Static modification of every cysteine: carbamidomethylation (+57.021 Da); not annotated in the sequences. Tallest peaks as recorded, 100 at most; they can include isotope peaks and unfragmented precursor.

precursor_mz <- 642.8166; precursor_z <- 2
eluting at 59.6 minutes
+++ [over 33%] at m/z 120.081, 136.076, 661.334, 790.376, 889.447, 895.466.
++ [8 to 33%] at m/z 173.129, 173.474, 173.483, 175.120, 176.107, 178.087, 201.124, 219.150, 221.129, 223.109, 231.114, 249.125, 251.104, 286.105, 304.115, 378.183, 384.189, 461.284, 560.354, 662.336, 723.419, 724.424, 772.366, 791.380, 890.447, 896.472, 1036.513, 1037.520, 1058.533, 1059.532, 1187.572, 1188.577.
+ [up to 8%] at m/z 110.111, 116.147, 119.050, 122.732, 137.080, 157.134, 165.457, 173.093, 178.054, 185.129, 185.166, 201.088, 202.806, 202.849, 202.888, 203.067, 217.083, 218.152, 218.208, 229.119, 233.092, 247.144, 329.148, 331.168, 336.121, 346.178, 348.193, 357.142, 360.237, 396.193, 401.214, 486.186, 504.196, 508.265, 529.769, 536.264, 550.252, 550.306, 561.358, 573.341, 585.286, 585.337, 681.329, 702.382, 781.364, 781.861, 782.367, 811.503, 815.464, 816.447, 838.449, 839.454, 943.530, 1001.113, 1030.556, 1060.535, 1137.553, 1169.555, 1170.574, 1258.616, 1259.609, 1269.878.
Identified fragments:
175.12,y1
401.21,y3
661.33,y5
331.17,y5(2+)
790.38,y6
889.45,y7
1036.51,y8
1137.55,y9
249.13,b2
396.19,b3
384.19,y3-NH3
772.37,y6-H2O
231.11,b2-H2O
378.18,b3-H2O
221.13,a2
201.12,internal VE-CO
219.15,internal FV-CO
229.12,internal VE
247.14,internal FV
348.19,internal TFV
120.08,immonium F
136.08,immonium Y
137.08,immonium Y iso1
662.34,y5 iso1
791.38,y6 iso1
890.45,y7 iso1
1037.52,y8 iso1
Likeliest peptide: FTFVEPYPER (prob. 0.99)
Modifications: none; Calculated mass: 1283.6186 Da; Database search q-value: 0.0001; From protein: Conserved domain protein (DVU_0021, Q72G40); Position in protein: 195-204; Protein's organism: Nitratidesulfovibrio vulgaris; Observed mass: 1283.619 Da; Order not shown by the fragments: P6-Y7, P8-E9
Probably mixed in: YSISDTAEYGDYVTGKR, charge 3, m/z 642.30; its peaks: b2 251.10, y3 360.24, y4 461.28, y5 560.35, y6 723.42, y7 838.45, y8 895.47, y9 1058.53, y10 1187.57, y11 1258.62

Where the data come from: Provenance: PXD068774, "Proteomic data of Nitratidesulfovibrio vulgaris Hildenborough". The biological material was derived from Nitratidesulfovibrio vulgaris str. Hildenborough. Experimental condition: strain: Hildenborough DSM 644; material: whole cell pellet; treatment: no sulfamethoxazole; dose: 0 µM; medium: hydrogen, acetate, sulfate; time: day 31, late stationary phase; extract: tryptic digest of crude extract. The protease used was trypsin. Recorded with HCD fragmentation (instrument: Orbitrap Fusion).